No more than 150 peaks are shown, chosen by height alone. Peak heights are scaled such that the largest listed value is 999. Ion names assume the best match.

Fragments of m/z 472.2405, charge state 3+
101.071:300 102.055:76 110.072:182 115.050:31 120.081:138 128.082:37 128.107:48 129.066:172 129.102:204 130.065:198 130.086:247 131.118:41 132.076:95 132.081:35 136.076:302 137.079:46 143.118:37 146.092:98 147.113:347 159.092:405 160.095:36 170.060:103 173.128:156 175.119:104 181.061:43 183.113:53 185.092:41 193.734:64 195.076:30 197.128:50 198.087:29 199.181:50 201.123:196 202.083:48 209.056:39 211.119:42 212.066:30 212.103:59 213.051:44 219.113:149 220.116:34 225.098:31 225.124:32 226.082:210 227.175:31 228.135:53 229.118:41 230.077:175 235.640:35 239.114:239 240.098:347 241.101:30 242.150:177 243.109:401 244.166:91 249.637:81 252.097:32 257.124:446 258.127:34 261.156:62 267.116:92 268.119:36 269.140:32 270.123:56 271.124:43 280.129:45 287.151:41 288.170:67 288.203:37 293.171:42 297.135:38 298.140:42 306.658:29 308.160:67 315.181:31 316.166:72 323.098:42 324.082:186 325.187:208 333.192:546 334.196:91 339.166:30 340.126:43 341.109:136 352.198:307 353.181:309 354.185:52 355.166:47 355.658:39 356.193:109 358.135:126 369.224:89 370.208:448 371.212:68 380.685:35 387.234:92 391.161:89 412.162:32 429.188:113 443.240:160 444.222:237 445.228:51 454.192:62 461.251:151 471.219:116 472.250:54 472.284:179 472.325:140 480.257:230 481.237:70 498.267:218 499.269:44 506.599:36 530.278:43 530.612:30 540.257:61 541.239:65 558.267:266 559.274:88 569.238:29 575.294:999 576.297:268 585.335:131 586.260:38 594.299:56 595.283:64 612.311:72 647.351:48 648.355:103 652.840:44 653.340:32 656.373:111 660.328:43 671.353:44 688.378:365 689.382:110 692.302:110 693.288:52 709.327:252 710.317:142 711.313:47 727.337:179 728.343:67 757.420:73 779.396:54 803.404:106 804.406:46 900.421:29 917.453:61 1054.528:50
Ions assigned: 101.071 -> a1 | 129.102 -> y1-H2O | 130.086 -> y1-NH3 | 147.113 -> y1 | 159.092 -> imm(W) | 160.095 -> imm(W) M+1 | 201.123 -> internal-DL-CO | 202.083 -> internal-ND-CO | 228.135 -> internal-LN | 229.118 -> internal-DL | 230.077 -> internal-ND | 239.114 -> b2-H2O | 240.098 -> b2-NH3 | 241.101 -> b2-NH3 M+1 | 242.150 -> internal-QI | 243.109 -> internal-QN | 257.124 -> b2 | 258.127 -> b2 M+1 | 315.181 -> y2-H2O | 316.166 -> y2-NH3 | 333.192 -> y2 | 334.196 -> y2 M+1 | 352.198 -> b3-H2O | 353.181 -> b3-NH3 | 354.185 -> b3-NH3 M+1 | 356.193 -> internal-IQN | 358.135 -> internal-QND | 370.208 -> b3 | 371.212 -> b3 M+1 | 429.188 -> internal-NQW | 443.240 -> y3-H2O | 444.222 -> y3-NH3 | 445.228 -> y3-NH3 M+1 | 461.251 -> y3 | 471.219 -> internal-IQND | 480.257 -> b4-H2O | 481.237 -> b4-NH3 | 498.267 -> b4 | 499.269 -> b4 M+1 | 558.267 -> y4-NH3 | 559.274 -> y4-NH3 M+1 | 575.294 -> y4 | 576.297 -> y4 M+1 | 594.299 -> b5-H2O | 595.283 -> b5-NH3 | 612.311 -> b5 | 671.353 -> y5-NH3 | 688.378 -> y5 | 689.382 -> y5 M+1 | 709.327 -> b6-H2O | 710.317 -> b6-NH3 | 727.337 -> b6 | 728.343 -> b6 M+1 | 803.404 -> y6 | 804.406 -> y6 M+1 | 900.421 -> y7-NH3 | 917.453 -> y7
Possible identities: {"QQIQNDLNQWK": "99%"}
PTMs: none
Molecular formula: C61H95N19O20
Calculated monoisotopic mass: 1413.7001 Da
Precursor mass error: -0.3 ppm
Cleavages seen: 9 of 10
Source protein: Desmoplakin (DSP, P15924)
Protein's organism: Homo sapiens
Observed mass: 1413.700 Da
Order taken from the database: none

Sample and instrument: Origin (species): Homo sapiens. Experimental condition: material: saliva; clinical group: healthy; fraction: 5. The enzyme used for digestion was trypsin. Spectra were acquired by HCD fragmentation.